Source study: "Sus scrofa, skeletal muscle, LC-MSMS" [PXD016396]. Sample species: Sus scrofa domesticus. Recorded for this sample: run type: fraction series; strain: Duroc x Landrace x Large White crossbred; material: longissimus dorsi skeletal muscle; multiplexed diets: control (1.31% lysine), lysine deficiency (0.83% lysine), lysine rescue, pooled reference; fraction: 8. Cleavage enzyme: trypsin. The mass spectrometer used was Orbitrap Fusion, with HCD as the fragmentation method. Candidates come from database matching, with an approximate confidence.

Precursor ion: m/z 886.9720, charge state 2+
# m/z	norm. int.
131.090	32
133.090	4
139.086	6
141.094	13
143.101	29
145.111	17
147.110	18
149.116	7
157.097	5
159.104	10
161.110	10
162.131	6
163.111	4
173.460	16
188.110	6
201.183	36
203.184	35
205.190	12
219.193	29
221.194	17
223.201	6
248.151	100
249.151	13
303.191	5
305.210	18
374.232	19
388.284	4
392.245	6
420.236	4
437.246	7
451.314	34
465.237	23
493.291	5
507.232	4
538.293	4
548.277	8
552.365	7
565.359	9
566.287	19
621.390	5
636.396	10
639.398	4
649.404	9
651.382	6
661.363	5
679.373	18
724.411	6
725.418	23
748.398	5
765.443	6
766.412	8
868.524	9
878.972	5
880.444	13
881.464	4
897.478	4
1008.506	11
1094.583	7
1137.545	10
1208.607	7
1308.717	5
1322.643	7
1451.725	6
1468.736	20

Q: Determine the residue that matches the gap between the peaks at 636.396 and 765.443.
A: Gap: 129.047 | Match: glutamate (E) | Residue mass: 129.043

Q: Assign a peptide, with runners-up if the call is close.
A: (+304.21)-C(+57.02)TISNQEANK(+304.21) (0.99)

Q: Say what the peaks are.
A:
305.210	intact tag
437.246	a1
451.314	y1
465.237	b1
538.293	a2
548.277	b2-H2O
565.359	y2
566.287	b2
636.396	y3
651.382	a3
661.363	b3-H2O
679.373	b3
748.398	b4-H2O
765.443	y4
766.412	b4
880.444	b5
1008.506	b6
1094.583	y7
1137.545	b7
1208.607	b8
1308.717	y9
1322.643	b9

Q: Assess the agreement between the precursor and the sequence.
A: The mass error is -3.0 ppm, as the calculated m/z is 886.9747.

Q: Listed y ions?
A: y1, y2, y3, y4, y7 and y9.

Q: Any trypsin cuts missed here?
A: Missed sites: 0.